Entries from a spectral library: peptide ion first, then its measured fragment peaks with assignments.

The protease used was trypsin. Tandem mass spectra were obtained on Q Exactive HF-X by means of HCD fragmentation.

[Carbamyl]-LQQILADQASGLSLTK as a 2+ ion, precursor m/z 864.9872
```
1. 101.072[257] = imm Q
2. 120.082[156]
3. 129.104[235] = a1
4. 147.115[166] = y1
5. 157.099[134] = b1
6. 183.152[94]
7. 185.167[92]
8. 187.146[122] = internal LT-CO
9. 197.131[98] = internal LT-H2O
10. 213.163[89]
11. 215.142[170] = internal LT
12. 228.136[88]
13. 239.118[93]
14. 242.153[370] = internal QI
15. 243.283[116]
16. 248.165[248] = y2
17. 257.128[472] = internal QQ
18. 285.159[518] = b2
19. 297.157[80]
20. 298.143[115]
21. 300.906[86]
22. 300.948[582]
23. 302.185[157]
24. 339.207[110]
25. 353.186[123]
26. 355.236[90] = internal QIL
27. 361.248[89] = y3
28. 370.213[398] = internal QQI
29. 375.230[112]
30. 396.191[129] = b3-NH3
31. 413.161[86]
32. 413.220[997] = b3
33. 417.615[125]
34. 448.283[385] = y4
35. 466.275[84]
36. 483.298[82] = internal QQIL
37. 501.237[109]
38. 526.305[845] = b4
39. 540.249[101]
40. 618.388[106] = y6
41. 639.387[184] = b5
42. 684.437[192]
43. 705.419[223] = y7
44. 706.410[84]
45. 752.400[80]
46. 774.420[81]
47. 776.455[129] = y8
48. 777.938[133] = y15-H2O^2
49. 846.445[103]
50. 847.472[100]
51. 888.528[112]
52. 889.528[160]
53. 902.482[81]
54. 904.515[205] = y9
55. 1019.547[587] = y10
56. 1024.558[82] = b9
57. 1090.585[748] = y11
58. 1170.707[114]
59. 1203.674[999] = y12
60. 1226.718[100]
61. 1227.721[217]
62. 1298.775[80]
63. 1316.759[300] = y13
64. 1444.821[99] = y14
```
Conf.: fairly confident, 90%